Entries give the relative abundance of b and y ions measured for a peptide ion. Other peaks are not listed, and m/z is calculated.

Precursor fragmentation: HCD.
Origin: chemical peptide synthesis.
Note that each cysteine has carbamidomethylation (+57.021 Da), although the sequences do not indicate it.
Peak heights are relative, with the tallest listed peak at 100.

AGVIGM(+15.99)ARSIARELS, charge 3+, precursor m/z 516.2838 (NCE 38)
106.05	4	y1
129.07	13	b2
219.13	2	y2
228.13	34	b3
466.27	2	y8++
501.79	15	y9++
575.31	13	y5
600.34	6	b12++
603.82	100	y11++
660.36	79	y12++
688.40	6	y6
709.89	6	y13++
738.40	13	y14++
775.43	11	y7

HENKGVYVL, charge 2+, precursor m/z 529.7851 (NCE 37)
132.10	35	y1
231.17	45	y2
267.11	100	b2
283.64	11	b5++
333.17	37	b6++
381.15	30	b3
414.70	32	b7++
509.25	35	b4
566.27	50	b5
665.34	92	b6
828.40	65	b7

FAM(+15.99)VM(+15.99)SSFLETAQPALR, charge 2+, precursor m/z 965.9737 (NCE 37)
175.12	56	y1
219.11	83	b2
288.20	6	y2
359.24	4	y3
366.15	96	b3
456.29	99	y4
465.22	7	b4
584.35	26	y5
655.39	33	y6
756.44	77	y7
885.48	65	y8
998.56	68	y9
1145.63	55	y10
1232.66	56	y11
1319.70	100	y12
1466.73	7	y13

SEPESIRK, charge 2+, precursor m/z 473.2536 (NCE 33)
147.11	13	y1
217.08	34	b2
303.21	3	y2
314.13	3	b3
365.22	100	y6++
416.30	5	y3
503.33	37	y4
632.37	35	y5
729.43	84	y6

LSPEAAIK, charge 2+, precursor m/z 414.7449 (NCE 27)
147.11	4	y1
201.12	23	b2
260.20	2	y2
314.69	100	y6++
331.23	2	y3
358.20	5	y7++
402.27	10	y4
531.31	8	y5
628.37	68	y6
715.40	14	y7

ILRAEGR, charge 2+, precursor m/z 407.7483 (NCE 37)
175.12	100	y1
227.18	17	b2
232.14	76	y2
294.66	10	y5++
351.21	8	y6++
361.18	20	y3
383.28	17	b3
432.22	81	y4
583.36	23	b5
640.38	22	b6

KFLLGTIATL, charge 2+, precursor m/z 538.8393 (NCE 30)
132.10	60	y1
233.15	100	y2
276.17	6	b2
389.25	14	b3
473.29	10	b9++
502.34	20	b4
559.36	8	b5
660.41	33	b6
773.49	53	b7
844.53	65	b8
945.58	33	b9